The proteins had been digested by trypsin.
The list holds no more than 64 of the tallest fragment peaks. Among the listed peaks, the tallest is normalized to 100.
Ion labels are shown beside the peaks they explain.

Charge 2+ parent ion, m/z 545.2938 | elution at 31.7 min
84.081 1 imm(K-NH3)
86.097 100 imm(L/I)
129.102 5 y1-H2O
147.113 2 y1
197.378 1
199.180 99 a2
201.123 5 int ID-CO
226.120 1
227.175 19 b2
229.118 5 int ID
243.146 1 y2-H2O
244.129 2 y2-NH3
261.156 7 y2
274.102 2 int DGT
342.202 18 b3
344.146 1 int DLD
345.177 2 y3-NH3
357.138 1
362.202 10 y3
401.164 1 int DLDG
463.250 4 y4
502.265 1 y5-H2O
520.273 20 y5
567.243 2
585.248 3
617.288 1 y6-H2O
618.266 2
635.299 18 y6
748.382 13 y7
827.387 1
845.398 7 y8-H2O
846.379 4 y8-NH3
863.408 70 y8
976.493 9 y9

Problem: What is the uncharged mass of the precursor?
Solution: Neutral mass: 1088.573 Da; formula: (m/z − 1.00728) × 2.

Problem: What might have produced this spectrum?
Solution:
1. LIDLDGTTNK (prob. 99%)

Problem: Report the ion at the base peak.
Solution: The peak at m/z 86.097 belongs to imm(L/I), i.e. the immonium ion of leucine or isoleucine.

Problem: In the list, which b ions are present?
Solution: b2 and b3.

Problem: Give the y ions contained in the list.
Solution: y1, y2, y3, y4, y5, y6, y7, y8 and y9.

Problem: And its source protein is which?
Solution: Enolase (SMACR_00379, A0A8S8ZQ61), residues 94 to 103.